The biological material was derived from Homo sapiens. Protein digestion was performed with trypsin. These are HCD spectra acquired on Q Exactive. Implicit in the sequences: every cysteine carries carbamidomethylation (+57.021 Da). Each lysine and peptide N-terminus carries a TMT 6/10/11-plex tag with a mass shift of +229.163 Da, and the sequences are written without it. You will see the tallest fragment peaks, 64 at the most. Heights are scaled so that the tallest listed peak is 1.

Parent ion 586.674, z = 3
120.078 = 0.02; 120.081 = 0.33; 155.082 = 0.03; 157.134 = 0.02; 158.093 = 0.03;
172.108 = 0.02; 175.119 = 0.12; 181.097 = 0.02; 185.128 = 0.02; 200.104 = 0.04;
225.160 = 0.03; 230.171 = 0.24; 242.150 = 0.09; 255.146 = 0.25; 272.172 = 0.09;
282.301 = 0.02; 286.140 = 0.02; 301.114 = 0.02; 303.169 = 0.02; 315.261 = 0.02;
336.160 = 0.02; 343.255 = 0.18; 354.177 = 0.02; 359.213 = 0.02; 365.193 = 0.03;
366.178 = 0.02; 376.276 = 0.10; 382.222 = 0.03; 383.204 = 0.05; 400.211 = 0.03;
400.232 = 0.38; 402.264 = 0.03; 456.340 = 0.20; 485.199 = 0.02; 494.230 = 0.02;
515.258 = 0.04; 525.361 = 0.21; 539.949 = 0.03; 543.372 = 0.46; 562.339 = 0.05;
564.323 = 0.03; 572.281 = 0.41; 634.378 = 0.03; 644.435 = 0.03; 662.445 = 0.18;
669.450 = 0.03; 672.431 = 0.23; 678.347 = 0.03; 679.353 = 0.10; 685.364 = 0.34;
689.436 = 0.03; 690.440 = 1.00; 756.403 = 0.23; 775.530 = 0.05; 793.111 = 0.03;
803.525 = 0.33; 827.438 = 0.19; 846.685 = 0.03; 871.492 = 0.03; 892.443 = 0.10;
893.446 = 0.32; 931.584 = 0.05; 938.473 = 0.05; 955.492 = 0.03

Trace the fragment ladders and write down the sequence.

The precursor ion (m/z 586.674, charge 3+) has a neutral mass of 1757.000 Da.

Series: y; read from: C-terminus; start: water plus a proton (19.018):
y1 175.119: +156.101 = R
y2 272.172: +97.053 = P
y3 400.232: +128.060 = Q
y4 515.258: +115.026 = D
y5 572.281: +57.023 = G
y6 685.364: +113.083 = L/I
y7 756.403: +71.039 = A
y8 827.438: +71.035 = A
y9 955.492: +128.054 = Q
Step from the last y ion to MH+: 802.52 = a gap of unknown composition

b ions in order from the N-terminus, measured from a proton (1.007):
b1 343.255: +342.248 = L/I with the terminal +229.16
b2 456.340: +113.085 = L/I
b3 543.372: +87.032 = S
b4 690.440: +147.068 = F
b5 803.525: +113.085 = L/I
b6 931.584: +128.059 = Q

LLSFIQAALGDQPR, calculated mass 1757.004 Da, is the peptide that was matched. The mass differences alone cannot distinguish L from I.

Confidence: almost certain, 99%
Fragment assignments: 175.119 -> y1 | 272.172 -> y2 | 400.232 -> y3 | 515.258 -> y4 | 572.281 -> y5 | 685.364 -> y6 | 756.403 -> y7 | 827.438 -> y8 | 955.492 -> y9 | 343.255 -> b1 | 456.340 -> b2 | 543.372 -> b3 | 690.440 -> b4 | 803.525 -> b5 | 931.584 -> b6 | 158.093 -> y1-NH3 | 255.146 -> y2-NH3 | 382.222 -> y3-H2O | 383.204 -> y3-NH3 | 938.473 -> y9-NH3 | 525.361 -> b3-H2O | 672.431 -> b4-H2O | 315.261 -> a1 | 662.445 -> a4 | 775.530 -> a5 | 157.134 -> int AL-CO | 172.108 -> int QA-CO | 185.128 -> int AL | 200.104 -> int QA | 242.150 -> int IQ | 286.140 -> int LGD | 301.114 -> int GDQ | 120.081 -> imm. F | 230.171 -> cleaved tag